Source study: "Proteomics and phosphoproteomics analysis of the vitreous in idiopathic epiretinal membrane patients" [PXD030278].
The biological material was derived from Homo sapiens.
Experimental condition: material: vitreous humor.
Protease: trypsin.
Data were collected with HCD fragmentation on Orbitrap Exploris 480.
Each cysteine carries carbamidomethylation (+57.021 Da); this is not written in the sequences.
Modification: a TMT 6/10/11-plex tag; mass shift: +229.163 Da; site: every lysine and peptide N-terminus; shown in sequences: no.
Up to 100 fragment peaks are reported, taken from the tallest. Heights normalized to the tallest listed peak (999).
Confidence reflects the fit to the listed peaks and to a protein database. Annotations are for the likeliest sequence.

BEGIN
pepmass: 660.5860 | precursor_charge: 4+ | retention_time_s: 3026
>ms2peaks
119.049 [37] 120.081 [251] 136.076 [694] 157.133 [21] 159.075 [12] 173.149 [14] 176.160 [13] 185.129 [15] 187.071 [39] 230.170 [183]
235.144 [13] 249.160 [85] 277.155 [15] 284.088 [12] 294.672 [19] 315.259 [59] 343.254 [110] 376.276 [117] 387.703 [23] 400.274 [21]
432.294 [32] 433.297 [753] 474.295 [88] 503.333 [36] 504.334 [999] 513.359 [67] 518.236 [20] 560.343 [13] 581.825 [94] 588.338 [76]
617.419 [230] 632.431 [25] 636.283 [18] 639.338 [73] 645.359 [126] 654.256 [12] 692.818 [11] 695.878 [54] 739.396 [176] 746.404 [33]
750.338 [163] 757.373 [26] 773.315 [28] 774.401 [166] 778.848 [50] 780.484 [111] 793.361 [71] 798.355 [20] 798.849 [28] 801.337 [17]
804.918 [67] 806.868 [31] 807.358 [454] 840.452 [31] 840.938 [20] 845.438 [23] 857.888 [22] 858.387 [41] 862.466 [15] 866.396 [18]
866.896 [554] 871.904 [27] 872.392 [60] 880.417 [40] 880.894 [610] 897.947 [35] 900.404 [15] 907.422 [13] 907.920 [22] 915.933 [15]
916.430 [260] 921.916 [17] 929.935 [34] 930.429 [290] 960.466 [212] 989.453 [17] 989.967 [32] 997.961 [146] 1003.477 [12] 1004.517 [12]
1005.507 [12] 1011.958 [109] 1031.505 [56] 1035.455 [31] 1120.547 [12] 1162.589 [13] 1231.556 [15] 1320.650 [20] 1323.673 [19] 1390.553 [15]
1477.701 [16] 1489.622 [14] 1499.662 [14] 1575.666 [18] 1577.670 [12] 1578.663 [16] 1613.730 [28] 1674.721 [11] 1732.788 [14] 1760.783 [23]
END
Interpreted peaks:
376.276	y1 +K
433.297	y2 +G
504.334	y3 +A
617.419	y4 +I
780.484	y5 +Y
639.338	y10^2+
695.878	y11^2+ +L
739.396	y12^2+ +S
804.918	y13^2+ +M
897.947	y15^2+ +DA
343.254	b1 +I
474.295	b2 +M
588.338	b3 +N
645.359	b4 +G
774.401	b5 +E
845.438	b6 +A
960.466	b7 +D
1031.505	b8 +A
1499.662	b12
1760.783	b15 +GGF
757.373	b5-17
1231.556	b10-18
315.259	a1
560.343	a3
746.404	a5
1732.788	a15
157.133	internal-IA-28
159.075	internal-GE-28
185.129	internal-IA
187.071	internal-GE
249.160	internal-YI-28
277.155	internal-YI
120.081	imm(F)
136.076	imm(Y)
230.170	tag ion
Matches:
- IMNGEADAMSLDGGFVYIAGK with a sodium ion in place of a proton (+21.982 Da) (unlocalised) | 90%
Protein: Serotransferrin (TF, P02787) | Neutral mass: 2638.315 Da